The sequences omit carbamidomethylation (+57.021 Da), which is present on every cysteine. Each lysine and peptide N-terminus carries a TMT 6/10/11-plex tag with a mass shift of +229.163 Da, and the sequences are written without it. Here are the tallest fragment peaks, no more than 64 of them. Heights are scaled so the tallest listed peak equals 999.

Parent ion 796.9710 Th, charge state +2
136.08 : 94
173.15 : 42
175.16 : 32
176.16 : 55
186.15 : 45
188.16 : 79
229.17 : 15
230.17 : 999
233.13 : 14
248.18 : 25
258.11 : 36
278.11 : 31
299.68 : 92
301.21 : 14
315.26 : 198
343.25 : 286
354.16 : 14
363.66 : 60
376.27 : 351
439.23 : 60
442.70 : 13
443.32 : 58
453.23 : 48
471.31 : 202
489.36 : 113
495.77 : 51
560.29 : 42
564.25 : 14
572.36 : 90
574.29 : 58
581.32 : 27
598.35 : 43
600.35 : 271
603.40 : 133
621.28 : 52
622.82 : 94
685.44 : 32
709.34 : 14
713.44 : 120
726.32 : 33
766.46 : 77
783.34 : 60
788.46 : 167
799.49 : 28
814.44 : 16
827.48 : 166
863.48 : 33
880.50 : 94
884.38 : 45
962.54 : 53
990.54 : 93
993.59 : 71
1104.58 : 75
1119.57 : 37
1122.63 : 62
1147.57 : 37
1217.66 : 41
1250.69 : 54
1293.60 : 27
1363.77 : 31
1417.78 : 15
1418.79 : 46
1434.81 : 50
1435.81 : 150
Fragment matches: cleaved tag = 230.17; y1 = 376.27; b1 = 343.25; b3 = 600.35; b2 = 471.31; a1 = 315.26; prec-NH3 2+ = 788.46; b5 = 827.48; y3 = 603.40; b4 = 713.44; y2 = 489.36; imm(Y) = 136.08; y5 = 880.50; b6 = 990.54; a3 = 572.36; y4 = 766.46; b7 = 1104.58; y6 = 993.59; y7 = 1122.63; a2 = 443.32; y8 = 1250.69; a6 = 962.54; b8 = 1217.66; internal QE = 258.11; y5-NH3 = 863.48; a4 = 685.44; internal NY = 278.11; a5 = 799.49
Possible identities:
- LQELNYNLK (secure)
Chemical formula: C67[13C]8H123N15[15N]2O20
Monoisotopic mass: 1591.9339 Da
Precursor mass error: -4.1 ppm
Share of listed intensity explained: 72%
Source protein: Signal transducer and activator of transcription (Stat1, A0A087WSP5)
Residues: 351-359
Protein's organism: Mus musculus
Residues whose order the peaks leave open: none

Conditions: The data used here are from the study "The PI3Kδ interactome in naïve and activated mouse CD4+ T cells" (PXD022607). Source species: Mus musculus. Experimental condition: material: CD4+ T cell blasts; extract: streptavidin affinity purification; mixed: p110δ-AviTag vs control pull-down, unstimulated vs TCR-stimulated. Digestion of the proteins employed trypsin. Measured on Q Exactive Plus (HCD).